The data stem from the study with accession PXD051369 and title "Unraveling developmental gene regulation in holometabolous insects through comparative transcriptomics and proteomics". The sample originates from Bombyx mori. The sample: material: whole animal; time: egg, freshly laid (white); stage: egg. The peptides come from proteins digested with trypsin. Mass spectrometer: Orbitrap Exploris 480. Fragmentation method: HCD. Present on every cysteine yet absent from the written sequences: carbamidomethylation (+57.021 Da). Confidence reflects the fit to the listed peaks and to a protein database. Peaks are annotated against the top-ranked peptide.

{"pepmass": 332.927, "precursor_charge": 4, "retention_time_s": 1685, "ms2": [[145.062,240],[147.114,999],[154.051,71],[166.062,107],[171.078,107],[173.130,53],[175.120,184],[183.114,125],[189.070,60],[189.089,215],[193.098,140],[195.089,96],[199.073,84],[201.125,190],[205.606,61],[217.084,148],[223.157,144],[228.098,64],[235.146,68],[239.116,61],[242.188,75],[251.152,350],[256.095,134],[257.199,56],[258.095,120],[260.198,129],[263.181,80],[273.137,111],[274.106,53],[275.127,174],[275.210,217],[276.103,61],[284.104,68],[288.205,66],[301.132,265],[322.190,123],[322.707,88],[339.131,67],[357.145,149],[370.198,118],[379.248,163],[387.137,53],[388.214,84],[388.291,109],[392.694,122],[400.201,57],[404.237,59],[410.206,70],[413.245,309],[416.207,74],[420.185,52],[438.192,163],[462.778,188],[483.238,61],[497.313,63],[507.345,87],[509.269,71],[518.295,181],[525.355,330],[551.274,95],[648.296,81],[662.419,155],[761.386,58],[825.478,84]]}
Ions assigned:
147.11 → y1 +K
275.21 → y2 +K
388.29 → y3 +L
525.36 → y4 +H
263.18 → y4(2+)
662.42 → y5 +H
825.48 → y6 +Y
413.25 → y6(2+)
462.78 → y7(2+) +V
189.07 → b2 +MG
276.10 → b3 +S
257.20 → y2-H2O
507.35 → y4-H2O
518.30 → y8-H2O(2+)
258.10 → b3-H2O
387.14 → b4-H2O
256.10 → internal GSE-H2O
274.11 → internal GSE
379.25 → internal HLK
388.21 → internal HHL
400.20 → internal VYH
438.19 → internal YHH
551.27 → internal YHHL
Rank 1: MGSEVYHHLKK
Match confidence: 99%
Modifications: none
Formula: C59H93N17O16S
Intensity explained: 45%
Backbone bonds with an ion: 9 of 10
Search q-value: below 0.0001
Observed mass: 1327.679 Da